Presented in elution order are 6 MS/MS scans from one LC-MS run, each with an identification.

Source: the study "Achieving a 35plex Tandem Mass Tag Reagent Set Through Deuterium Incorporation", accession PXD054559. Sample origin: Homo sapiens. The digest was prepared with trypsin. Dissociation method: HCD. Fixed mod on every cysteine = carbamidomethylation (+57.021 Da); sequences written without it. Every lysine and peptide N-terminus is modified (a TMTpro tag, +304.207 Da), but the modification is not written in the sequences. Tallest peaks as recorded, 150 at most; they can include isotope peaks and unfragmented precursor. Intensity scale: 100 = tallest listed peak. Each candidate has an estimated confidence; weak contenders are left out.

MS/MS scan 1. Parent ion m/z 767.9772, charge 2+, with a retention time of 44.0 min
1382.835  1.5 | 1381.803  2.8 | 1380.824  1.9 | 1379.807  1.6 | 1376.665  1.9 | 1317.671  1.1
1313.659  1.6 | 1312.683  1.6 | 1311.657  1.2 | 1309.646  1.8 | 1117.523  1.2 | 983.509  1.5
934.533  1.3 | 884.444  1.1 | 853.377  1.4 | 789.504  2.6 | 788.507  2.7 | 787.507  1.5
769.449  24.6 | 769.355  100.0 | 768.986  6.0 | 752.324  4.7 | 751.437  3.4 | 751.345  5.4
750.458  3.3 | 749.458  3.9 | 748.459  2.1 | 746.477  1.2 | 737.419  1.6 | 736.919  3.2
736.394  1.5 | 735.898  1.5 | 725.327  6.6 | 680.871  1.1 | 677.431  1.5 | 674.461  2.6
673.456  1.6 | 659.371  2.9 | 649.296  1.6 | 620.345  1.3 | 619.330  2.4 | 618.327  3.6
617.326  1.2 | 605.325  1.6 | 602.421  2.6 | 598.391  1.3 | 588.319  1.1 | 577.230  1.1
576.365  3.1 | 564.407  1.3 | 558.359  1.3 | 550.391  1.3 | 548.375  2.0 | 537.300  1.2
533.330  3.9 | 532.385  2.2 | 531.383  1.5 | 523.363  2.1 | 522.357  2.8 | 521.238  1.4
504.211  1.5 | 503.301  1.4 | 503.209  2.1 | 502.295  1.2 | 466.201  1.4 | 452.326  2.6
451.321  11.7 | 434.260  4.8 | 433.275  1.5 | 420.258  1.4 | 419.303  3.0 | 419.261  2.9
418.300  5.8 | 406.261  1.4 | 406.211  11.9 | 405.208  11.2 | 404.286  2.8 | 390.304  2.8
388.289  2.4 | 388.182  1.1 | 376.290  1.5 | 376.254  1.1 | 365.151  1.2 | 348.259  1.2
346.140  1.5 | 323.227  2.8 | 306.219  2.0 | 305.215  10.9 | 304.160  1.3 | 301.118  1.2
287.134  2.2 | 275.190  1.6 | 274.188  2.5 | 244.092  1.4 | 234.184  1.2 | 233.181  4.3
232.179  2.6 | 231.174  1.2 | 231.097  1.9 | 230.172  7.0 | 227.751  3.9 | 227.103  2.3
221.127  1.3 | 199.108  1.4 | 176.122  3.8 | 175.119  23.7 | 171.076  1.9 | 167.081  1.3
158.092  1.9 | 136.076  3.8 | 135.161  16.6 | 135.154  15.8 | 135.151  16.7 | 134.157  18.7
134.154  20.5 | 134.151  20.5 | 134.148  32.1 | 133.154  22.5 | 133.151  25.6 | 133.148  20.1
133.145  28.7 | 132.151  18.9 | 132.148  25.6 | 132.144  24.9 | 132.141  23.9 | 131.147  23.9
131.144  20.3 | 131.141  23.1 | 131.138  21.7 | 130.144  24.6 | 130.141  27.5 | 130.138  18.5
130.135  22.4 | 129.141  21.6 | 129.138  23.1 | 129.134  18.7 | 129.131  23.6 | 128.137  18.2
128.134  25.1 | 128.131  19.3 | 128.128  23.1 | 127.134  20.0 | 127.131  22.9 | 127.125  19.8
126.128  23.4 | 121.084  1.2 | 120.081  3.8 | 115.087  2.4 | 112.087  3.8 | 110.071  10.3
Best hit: ILAANPEAK
Confidence: 90%
Alternative assignments: nothing close
Peak identities:
- reporter, 126.128
- reporter, 127.125
- reporter, 127.131
- reporter, 127.134
- reporter, 128.128
- reporter, 128.131
- reporter, 128.134
- reporter, 128.137
- reporter, 129.131
- reporter, 129.134
- reporter, 129.138
- reporter, 129.141
- reporter, 130.135
- reporter, 130.138
- reporter, 130.141
- reporter, 130.144
- reporter, 131.138
- reporter, 131.141
- reporter, 131.144
- reporter, 131.147
- reporter, 132.141
- reporter, 132.144
- reporter, 132.148
- reporter, 132.151
- reporter, 133.145
- reporter, 133.148
- reporter, 133.151
- reporter, 133.154
- reporter, 134.148
- reporter, 134.151
- reporter, 134.154
- reporter, 134.157
- reporter, 135.151
- reporter, 135.154
- reporter, 135.161
- whole tag, 305.215
- whole tag isotope, 306.219
- a1, 390.304
- b1, 418.300
- b1 isotope, 419.303
- y1, 451.321
- y1 isotope, 452.326
- y2, 522.357
- b2, 531.383
- b3, 602.421
- b4, 673.456
- y4, 748.459
- b5, 787.507

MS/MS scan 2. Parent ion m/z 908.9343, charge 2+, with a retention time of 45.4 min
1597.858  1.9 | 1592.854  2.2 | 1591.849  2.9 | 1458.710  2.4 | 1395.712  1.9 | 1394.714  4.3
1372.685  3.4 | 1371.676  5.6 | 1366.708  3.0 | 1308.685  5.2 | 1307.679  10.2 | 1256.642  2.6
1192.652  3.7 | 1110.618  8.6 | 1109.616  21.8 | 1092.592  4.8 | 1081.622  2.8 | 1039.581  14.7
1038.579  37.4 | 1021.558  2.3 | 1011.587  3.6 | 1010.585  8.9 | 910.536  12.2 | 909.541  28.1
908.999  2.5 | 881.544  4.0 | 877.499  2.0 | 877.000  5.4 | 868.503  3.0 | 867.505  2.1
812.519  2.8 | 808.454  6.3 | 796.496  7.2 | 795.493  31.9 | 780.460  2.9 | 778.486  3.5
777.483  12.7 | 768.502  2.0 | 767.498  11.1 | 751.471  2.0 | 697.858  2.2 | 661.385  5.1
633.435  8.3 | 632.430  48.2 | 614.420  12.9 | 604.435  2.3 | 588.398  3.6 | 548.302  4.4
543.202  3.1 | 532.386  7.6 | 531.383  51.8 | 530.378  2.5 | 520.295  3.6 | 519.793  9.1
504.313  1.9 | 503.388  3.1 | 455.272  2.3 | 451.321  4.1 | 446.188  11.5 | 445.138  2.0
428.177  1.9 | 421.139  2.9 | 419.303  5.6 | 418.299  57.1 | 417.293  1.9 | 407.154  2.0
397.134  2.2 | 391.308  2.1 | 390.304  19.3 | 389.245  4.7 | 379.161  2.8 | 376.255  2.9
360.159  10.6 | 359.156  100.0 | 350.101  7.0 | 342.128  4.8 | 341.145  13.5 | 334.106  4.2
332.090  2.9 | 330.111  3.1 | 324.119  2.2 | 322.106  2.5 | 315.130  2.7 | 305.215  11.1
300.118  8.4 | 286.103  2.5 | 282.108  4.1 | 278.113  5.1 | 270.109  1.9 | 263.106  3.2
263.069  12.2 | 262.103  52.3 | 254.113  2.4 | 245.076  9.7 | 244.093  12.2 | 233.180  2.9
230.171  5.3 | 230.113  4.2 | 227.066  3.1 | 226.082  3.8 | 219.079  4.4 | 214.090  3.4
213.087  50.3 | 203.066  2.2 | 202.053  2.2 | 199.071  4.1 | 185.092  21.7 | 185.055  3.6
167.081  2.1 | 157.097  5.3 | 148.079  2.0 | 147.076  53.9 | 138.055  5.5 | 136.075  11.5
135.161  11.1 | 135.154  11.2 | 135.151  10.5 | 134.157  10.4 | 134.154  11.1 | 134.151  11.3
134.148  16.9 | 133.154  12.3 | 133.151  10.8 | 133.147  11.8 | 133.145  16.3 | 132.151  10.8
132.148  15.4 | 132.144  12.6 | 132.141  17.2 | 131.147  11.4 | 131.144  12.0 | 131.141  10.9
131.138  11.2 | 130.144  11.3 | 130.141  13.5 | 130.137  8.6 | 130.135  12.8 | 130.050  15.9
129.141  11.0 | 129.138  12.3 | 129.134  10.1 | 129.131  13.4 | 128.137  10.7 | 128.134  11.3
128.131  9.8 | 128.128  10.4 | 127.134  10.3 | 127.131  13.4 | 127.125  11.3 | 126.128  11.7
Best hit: IITYNEAM(+15.99)DSPDQ
Confidence: 99%
Alternative assignments: nothing close
Peak identities:
- reporter, 126.128
- reporter, 127.125
- reporter, 127.131
- reporter, 127.134
- reporter, 128.128
- reporter, 128.131
- reporter, 128.134
- reporter, 128.137
- reporter, 129.131
- reporter, 129.134
- reporter, 129.138
- reporter, 129.141
- reporter, 130.135
- reporter, 130.137
- reporter, 130.141
- reporter, 130.144
- reporter, 131.138
- reporter, 131.141
- reporter, 131.144
- reporter, 131.147
- reporter, 132.141
- reporter, 132.144
- reporter, 132.148
- reporter, 132.151
- reporter, 133.145
- reporter, 133.147
- reporter, 133.151
- reporter, 133.154
- reporter, 134.148
- reporter, 134.151
- reporter, 134.154
- reporter, 134.157
- reporter, 135.151
- reporter, 135.154
- reporter, 135.161
- immonium Y, 136.075
- y1, 147.076
- y1 isotope, 148.079
- int SP-CO, 157.097
- int SP-H2O, 167.081
- int DS-H2O, 185.055
- int SP, 185.092
- int DS, 203.066
- int PD, 213.087
- int PD isotope, 214.090
- int AM(+15.99), 219.079
- y2-H2O, 244.093
- y2-NH3, 245.076
- y2, 262.103
- int M(+15.99)D, 263.069
- y2 isotope, 263.106
- int YN, 278.113
- int DSP-H2O, 282.108
- int DSP, 300.118
- whole tag, 305.215
- int NEA, 315.130
- int M(+15.99)DS-H2O, 332.090
- int AM(+15.99)D, 334.106
- y3-H2O, 341.145
- y3-NH3, 342.128
- int M(+15.99)DS, 350.101
- y3, 359.156
- y3 isotope, 360.159
- int TYN, 379.161
- a1, 390.304
- a1 isotope, 391.308
- int YNE, 407.154
- b1, 418.299
- b1 isotope, 419.303
- int AM(+15.99)DS, 421.139
- y4-H2O, 428.177
- y4, 446.188
- a2, 503.388
- b2, 531.383
- b2 isotope, 532.386
- y5-H2O, 543.202
- a3, 604.435
- b3-H2O, 614.420
- b3, 632.430
- b3 isotope, 633.435
- a4, 767.498
- a4 isotope, 768.502
- b4-H2O, 777.483
- b4-H2O isotope, 778.486
- b4, 795.493
- b4 isotope, 796.496
- a6, 1010.585
- a6 isotope, 1011.587
- b6-NH3, 1021.558
- b6, 1038.579
- b6 isotope, 1039.581
- a7, 1081.622
- b7-NH3, 1092.592
- b7, 1109.616
- b7 isotope, 1110.618
- b8-CH4SO, 1192.652
- b8, 1256.642
- b9-CH4SO, 1307.679
- b9-CH4SO isotope, 1308.685
- b9, 1371.676
- b9 isotope, 1372.685
- b10-CH4SO, 1394.714
- b10-CH4SO isotope, 1395.712
- b10, 1458.710

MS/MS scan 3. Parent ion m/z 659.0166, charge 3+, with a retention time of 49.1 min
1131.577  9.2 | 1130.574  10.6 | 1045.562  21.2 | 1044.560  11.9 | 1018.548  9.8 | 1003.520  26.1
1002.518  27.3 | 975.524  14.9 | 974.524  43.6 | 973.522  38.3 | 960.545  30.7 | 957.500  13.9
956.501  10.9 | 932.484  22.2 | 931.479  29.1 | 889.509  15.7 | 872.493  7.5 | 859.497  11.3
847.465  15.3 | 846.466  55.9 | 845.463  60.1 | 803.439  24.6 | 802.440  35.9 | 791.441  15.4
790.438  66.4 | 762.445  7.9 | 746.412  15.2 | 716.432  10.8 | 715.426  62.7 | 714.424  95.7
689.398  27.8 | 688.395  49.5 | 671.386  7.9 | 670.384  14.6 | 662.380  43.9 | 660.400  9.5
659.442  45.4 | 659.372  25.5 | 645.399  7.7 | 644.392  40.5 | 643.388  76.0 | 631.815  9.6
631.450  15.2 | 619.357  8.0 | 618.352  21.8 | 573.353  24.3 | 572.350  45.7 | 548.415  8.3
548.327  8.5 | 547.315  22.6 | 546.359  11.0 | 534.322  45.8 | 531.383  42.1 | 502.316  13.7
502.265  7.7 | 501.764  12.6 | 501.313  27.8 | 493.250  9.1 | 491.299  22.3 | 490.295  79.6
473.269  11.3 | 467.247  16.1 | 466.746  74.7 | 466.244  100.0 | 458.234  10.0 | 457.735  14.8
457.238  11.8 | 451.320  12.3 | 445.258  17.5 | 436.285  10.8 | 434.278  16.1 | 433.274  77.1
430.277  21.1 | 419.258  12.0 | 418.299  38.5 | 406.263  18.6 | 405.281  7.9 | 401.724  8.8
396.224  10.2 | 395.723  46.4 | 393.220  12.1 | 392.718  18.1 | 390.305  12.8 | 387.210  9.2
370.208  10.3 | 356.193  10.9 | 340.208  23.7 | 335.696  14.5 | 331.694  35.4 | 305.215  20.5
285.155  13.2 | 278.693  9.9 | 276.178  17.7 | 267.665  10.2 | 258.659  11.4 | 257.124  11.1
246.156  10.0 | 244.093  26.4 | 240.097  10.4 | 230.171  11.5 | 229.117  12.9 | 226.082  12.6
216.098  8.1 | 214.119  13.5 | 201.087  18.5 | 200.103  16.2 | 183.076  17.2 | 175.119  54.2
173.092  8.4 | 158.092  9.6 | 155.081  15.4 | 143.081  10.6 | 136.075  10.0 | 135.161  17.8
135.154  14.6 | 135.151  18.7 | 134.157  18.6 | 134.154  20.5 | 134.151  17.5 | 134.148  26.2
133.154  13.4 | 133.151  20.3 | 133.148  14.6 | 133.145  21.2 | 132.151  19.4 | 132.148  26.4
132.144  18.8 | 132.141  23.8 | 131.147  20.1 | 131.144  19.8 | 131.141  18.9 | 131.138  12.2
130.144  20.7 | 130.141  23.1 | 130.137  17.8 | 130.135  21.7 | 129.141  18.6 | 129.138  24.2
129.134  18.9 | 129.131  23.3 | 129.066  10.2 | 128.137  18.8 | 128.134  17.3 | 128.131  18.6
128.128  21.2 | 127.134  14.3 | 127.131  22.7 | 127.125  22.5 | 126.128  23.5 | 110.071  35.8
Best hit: QGPTNEAQMAAAAALAR
Confidence: 99%
Alternative assignments: nothing close
Peak identities:
- reporter, 126.128
- reporter, 127.125
- reporter, 127.131
- reporter, 127.134
- reporter, 128.128
- reporter, 128.131
- reporter, 128.134
- reporter, 128.137
- reporter, 129.131
- reporter, 129.134
- reporter, 129.138
- reporter, 129.141
- reporter, 130.135
- reporter, 130.137
- reporter, 130.141
- reporter, 130.144
- reporter, 131.138
- reporter, 131.141
- reporter, 131.144
- reporter, 131.147
- reporter, 132.141
- reporter, 132.144
- reporter, 132.148
- reporter, 132.151
- reporter, 133.145
- reporter, 133.148
- reporter, 133.151
- reporter, 133.154
- reporter, 134.148
- reporter, 134.151
- reporter, 134.154
- reporter, 134.157
- reporter, 135.151
- reporter, 135.154
- reporter, 135.161
- y1-NH3, 158.092
- y1, 175.119
- int AAA, 214.119
- y2, 246.156
- int AAAA, 285.155
- whole tag, 305.215
- a1, 405.281
- y4, 430.277
- b1, 433.274
- b1 isotope, 434.278
- b2-NH3, 473.269
- b2, 490.295
- b2 isotope, 491.299
- y5, 501.313
- y5 isotope, 502.316
- y6, 572.350
- y6 isotope, 573.353
- y7, 643.388
- y7 isotope, 644.392
- y7 2nd isotope, 645.399
- a4, 660.400
- b4-H2O, 670.384
- b4-H2O isotope, 671.386
- b4, 688.395
- b4 isotope, 689.398
- y8, 714.424
- y8 isotope, 715.426
- y8 2nd isotope, 716.432
- b5, 802.440
- b5 isotope, 803.439
- y9, 845.463
- y9 isotope, 846.466
- y9 2nd isotope, 847.465
- b6, 931.479
- b6 isotope, 932.484
- y10-NH3, 956.501
- y10, 973.522
- a7, 974.524
- a7 isotope, 975.524
- b7, 1002.518
- b7 isotope, 1003.520
- y11, 1044.560
- b8, 1130.574
- b8 isotope, 1131.577

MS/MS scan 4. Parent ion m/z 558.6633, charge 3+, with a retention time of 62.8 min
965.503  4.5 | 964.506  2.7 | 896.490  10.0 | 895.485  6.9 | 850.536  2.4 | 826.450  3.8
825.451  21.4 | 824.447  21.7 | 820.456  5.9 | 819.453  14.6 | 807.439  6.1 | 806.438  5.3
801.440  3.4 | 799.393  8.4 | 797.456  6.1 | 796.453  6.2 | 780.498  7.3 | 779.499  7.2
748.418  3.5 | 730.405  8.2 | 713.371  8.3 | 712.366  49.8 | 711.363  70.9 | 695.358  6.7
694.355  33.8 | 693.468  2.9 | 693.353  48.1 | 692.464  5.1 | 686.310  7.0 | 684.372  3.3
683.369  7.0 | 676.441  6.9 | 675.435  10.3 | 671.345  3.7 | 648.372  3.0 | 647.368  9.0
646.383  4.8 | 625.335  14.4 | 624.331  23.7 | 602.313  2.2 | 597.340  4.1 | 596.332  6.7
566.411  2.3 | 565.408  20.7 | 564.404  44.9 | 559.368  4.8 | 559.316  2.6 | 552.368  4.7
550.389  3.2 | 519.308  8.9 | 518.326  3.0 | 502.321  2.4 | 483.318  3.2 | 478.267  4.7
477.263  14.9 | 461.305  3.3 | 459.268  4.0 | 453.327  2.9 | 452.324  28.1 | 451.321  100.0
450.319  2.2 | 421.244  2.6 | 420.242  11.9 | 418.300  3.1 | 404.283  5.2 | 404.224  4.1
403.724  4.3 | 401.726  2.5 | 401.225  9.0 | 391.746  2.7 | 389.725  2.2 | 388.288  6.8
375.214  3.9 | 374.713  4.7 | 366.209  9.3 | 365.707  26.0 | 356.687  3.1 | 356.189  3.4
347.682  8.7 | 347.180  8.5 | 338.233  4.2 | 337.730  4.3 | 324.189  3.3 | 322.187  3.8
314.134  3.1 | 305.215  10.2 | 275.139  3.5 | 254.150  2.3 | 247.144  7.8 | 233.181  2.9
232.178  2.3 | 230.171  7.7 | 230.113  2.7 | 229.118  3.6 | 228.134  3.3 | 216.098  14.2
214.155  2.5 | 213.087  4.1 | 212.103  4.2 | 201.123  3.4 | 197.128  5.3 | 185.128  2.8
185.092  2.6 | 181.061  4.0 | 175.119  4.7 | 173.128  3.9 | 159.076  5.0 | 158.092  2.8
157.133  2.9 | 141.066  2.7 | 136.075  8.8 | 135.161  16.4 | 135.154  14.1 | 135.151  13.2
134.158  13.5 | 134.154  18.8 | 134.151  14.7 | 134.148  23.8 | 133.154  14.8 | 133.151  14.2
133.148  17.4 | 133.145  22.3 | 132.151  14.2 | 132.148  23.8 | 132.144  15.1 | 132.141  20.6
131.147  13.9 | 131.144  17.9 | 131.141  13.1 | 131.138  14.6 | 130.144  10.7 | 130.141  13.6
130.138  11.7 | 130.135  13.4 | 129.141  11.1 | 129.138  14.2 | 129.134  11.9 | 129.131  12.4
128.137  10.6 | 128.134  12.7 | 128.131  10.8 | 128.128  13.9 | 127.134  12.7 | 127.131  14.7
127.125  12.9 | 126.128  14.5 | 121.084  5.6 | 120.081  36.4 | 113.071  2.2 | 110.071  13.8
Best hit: DGFSLASQLK
Confidence: 99%
Alternative assignments: nothing close
Peak identities:
- immonium F, 120.081
- immonium F isotope, 121.084
- reporter, 126.128
- reporter, 127.125
- reporter, 127.131
- reporter, 127.134
- reporter, 128.128
- reporter, 128.131
- reporter, 128.134
- reporter, 128.137
- reporter, 129.131
- reporter, 129.134
- reporter, 129.138
- reporter, 129.141
- reporter, 130.135
- reporter, 130.138
- reporter, 130.141
- reporter, 130.144
- reporter, 131.138
- reporter, 131.141
- reporter, 131.144
- reporter, 131.147
- reporter, 132.141
- reporter, 132.144
- reporter, 132.148
- reporter, 132.151
- reporter, 133.145
- reporter, 133.148
- reporter, 133.151
- reporter, 133.154
- reporter, 134.148
- reporter, 134.151
- reporter, 134.154
- reporter, 134.158
- reporter, 135.151
- reporter, 135.154
- reporter, 135.161
- int AS-H2O, 141.066
- int LA-CO, 157.133
- int AS, 159.076
- int SL-CO, 173.128
- int LA, 185.128
- int SL, 201.123
- int SQ, 216.098
- whole tag, 305.215
- b1, 420.242
- b1 isotope, 421.244
- y1, 451.321
- y1 isotope, 452.324
- y1 2nd isotope, 453.327
- b2, 477.263
- b2 isotope, 478.267
- y2, 564.404
- y2 isotope, 565.408
- y2 2nd isotope, 566.411
- a3, 596.332
- a3 isotope, 597.340
- b3, 624.331
- b3 isotope, 625.335
- y3-NH3, 675.435
- y3-NH3 isotope, 676.441
- a4, 683.369
- a4 isotope, 684.372
- y3, 692.464
- b4-H2O, 693.353
- y3 isotope, 693.468
- b4-H2O isotope, 694.355
- b4-H2O 2nd isotope, 695.358
- b4, 711.363
- b4 isotope, 712.366
- b4 2nd isotope, 713.371
- y4, 779.499
- y4 isotope, 780.498
- a5, 796.453
- a5 isotope, 797.456
- b5-H2O, 806.438
- b5, 824.447
- b5 isotope, 825.451
- b5 2nd isotope, 826.450
- y5, 850.536
- b6, 895.485
- b7-H2O, 964.506

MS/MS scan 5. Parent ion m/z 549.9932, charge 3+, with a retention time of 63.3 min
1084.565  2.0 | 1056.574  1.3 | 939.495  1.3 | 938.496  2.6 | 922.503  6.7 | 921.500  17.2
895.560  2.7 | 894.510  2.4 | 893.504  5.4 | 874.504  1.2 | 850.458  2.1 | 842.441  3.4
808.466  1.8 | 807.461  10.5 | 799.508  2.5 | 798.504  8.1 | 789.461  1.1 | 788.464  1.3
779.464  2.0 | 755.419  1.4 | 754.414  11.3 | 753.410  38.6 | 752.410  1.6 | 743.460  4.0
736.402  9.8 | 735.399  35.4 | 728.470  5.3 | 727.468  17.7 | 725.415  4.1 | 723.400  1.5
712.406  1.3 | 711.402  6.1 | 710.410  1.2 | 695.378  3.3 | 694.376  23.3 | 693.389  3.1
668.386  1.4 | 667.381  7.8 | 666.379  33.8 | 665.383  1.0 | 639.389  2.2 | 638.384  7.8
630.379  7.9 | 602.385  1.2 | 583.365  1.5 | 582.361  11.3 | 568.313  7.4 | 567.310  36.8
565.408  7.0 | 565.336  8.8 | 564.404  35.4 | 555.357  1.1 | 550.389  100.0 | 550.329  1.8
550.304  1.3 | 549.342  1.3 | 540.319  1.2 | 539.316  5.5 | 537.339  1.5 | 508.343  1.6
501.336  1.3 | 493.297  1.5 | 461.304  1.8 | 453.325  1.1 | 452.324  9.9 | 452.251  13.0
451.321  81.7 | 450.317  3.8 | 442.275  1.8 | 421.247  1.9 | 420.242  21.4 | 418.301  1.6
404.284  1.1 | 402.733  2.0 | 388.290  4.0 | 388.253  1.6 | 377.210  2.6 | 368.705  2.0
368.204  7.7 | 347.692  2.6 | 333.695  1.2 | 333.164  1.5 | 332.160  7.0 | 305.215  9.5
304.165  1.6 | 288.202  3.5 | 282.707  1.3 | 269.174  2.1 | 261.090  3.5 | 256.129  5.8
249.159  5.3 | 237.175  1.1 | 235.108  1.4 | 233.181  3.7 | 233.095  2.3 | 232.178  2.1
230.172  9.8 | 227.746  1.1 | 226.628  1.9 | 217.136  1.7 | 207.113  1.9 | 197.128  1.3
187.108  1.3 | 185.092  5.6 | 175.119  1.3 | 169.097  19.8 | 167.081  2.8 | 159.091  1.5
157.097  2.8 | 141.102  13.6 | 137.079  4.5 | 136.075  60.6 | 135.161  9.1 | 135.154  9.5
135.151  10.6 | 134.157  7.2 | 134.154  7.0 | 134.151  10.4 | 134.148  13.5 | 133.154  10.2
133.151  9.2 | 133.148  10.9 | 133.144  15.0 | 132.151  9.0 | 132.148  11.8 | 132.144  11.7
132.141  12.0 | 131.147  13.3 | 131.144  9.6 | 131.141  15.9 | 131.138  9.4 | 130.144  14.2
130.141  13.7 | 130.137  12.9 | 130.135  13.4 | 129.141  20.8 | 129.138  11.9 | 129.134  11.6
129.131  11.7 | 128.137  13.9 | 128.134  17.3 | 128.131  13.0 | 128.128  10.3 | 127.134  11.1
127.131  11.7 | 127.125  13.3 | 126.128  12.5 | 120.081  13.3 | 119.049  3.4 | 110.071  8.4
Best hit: DFVSPAYLK
Confidence: 99%
Alternative assignments: nothing close
Peak identities:
- immonium F, 120.081
- reporter, 126.128
- reporter, 127.125
- reporter, 127.131
- reporter, 127.134
- reporter, 128.128
- reporter, 128.131
- reporter, 128.134
- reporter, 128.137
- reporter, 129.131
- reporter, 129.134
- reporter, 129.138
- reporter, 129.141
- reporter, 130.135
- reporter, 130.137
- reporter, 130.141
- reporter, 130.144
- reporter, 131.138
- reporter, 131.141
- reporter, 131.144
- reporter, 131.147
- reporter, 132.141
- reporter, 132.144
- reporter, 132.148
- reporter, 132.151
- reporter, 133.144
- reporter, 133.148
- reporter, 133.151
- reporter, 133.154
- reporter, 134.148
- reporter, 134.151
- reporter, 134.154
- reporter, 134.157
- reporter, 135.151
- reporter, 135.154
- reporter, 135.161
- immonium Y, 136.075
- immonium Y isotope, 137.079
- int PA-CO, 141.102
- int SP-CO, 157.097
- int SP-H2O, 167.081
- int PA, 169.097
- int SP, 185.092
- int VS, 187.108
- int AY-CO, 207.113
- int AY, 235.108
- int SPA, 256.129
- y2^2, 282.707
- whole tag, 305.215
- int PAY, 332.160
- int PAY isotope, 333.164
- b1, 420.242
- b1 isotope, 421.247
- y1, 451.321
- y1 isotope, 452.324
- y1 2nd isotope, 453.325
- a2, 539.316
- a2 isotope, 540.319
- y2, 564.404
- y2 isotope, 565.408
- b2, 567.310
- b2 isotope, 568.313
- a3, 638.384
- a3 isotope, 639.389
- b3, 666.379
- b3 isotope, 667.381
- b3 2nd isotope, 668.386
- a4, 725.415
- y3, 727.468
- y3 isotope, 728.470
- b4-H2O, 735.399
- b4-H2O isotope, 736.402
- b4, 753.410
- b4 isotope, 754.414
- b4 2nd isotope, 755.419
- y4, 798.504
- y4 isotope, 799.508
- b5, 850.458
- a6, 893.504
- a6 isotope, 894.510
- y5, 895.560
- b6, 921.500
- b6 isotope, 922.503
- a7, 1056.574
- b7, 1084.565

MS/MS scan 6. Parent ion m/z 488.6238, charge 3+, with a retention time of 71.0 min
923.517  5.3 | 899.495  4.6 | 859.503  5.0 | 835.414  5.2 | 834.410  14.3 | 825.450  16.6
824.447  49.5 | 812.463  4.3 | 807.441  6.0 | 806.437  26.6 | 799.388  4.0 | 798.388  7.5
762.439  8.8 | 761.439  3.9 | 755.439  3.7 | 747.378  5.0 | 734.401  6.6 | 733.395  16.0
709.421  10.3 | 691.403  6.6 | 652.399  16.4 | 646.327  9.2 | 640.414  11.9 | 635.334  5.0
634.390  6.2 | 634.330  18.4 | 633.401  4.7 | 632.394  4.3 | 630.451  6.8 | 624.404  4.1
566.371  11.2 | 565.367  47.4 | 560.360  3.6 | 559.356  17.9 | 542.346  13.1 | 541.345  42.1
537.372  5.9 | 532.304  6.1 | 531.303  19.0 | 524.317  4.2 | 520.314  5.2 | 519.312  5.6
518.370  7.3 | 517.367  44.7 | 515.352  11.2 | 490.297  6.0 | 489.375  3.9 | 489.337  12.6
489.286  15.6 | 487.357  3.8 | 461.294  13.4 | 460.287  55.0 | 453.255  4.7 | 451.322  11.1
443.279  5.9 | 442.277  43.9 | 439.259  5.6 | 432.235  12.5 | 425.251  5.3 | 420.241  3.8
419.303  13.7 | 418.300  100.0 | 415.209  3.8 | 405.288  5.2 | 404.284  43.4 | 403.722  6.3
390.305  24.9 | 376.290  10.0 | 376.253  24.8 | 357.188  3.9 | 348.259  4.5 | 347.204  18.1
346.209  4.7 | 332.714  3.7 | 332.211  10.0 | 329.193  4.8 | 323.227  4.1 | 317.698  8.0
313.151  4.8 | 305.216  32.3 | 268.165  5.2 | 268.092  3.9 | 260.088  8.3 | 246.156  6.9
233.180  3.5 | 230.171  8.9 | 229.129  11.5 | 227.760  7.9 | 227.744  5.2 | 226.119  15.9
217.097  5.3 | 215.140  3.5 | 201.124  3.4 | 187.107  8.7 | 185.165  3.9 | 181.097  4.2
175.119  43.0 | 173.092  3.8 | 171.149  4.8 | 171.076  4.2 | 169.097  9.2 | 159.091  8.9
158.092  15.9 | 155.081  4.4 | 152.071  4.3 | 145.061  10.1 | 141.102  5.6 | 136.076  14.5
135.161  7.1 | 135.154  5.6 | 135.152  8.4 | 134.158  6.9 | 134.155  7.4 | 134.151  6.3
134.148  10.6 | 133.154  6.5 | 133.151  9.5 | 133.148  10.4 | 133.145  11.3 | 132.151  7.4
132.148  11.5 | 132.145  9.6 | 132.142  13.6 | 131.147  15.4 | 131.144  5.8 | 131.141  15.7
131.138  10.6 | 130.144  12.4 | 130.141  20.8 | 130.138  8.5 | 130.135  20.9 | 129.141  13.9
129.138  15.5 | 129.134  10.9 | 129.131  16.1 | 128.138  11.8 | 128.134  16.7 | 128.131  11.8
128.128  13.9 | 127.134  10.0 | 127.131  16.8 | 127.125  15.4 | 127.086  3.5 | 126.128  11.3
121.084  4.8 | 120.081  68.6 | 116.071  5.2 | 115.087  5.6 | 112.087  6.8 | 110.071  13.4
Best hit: VLISTDVWAR
Confidence: 99%
Alternative assignments: nothing close
Peak identities:
- immonium R-NH3, 112.087
- reporter, 126.128
- reporter, 127.125
- reporter, 127.131
- reporter, 127.134
- reporter, 128.128
- reporter, 128.131
- reporter, 128.134
- reporter, 128.138
- reporter, 129.131
- reporter, 129.134
- reporter, 129.138
- reporter, 129.141
- reporter, 130.135
- reporter, 130.138
- reporter, 130.141
- reporter, 130.144
- reporter, 131.138
- reporter, 131.141
- reporter, 131.144
- reporter, 131.147
- reporter, 132.142
- reporter, 132.145
- reporter, 132.148
- reporter, 132.151
- reporter, 133.145
- reporter, 133.148
- reporter, 133.151
- reporter, 133.154
- reporter, 134.148
- reporter, 134.151
- reporter, 134.155
- reporter, 134.158
- reporter, 135.152
- reporter, 135.154
- reporter, 135.161
- y1-NH3, 158.092
- immonium W, 159.091
- y1, 175.119
- y2-NH3, 229.129
- y2, 246.156
- whole tag, 305.216
- a1, 376.290
- b1, 404.284
- b1 isotope, 405.288
- y3-NH3, 415.209
- y3, 432.235
- b2, 517.367
- b2 isotope, 518.370
- y4, 531.303
- y4 isotope, 532.304
- b3, 630.451
- y5, 646.327
- y6, 747.378
- y7, 834.410
- y7 isotope, 835.414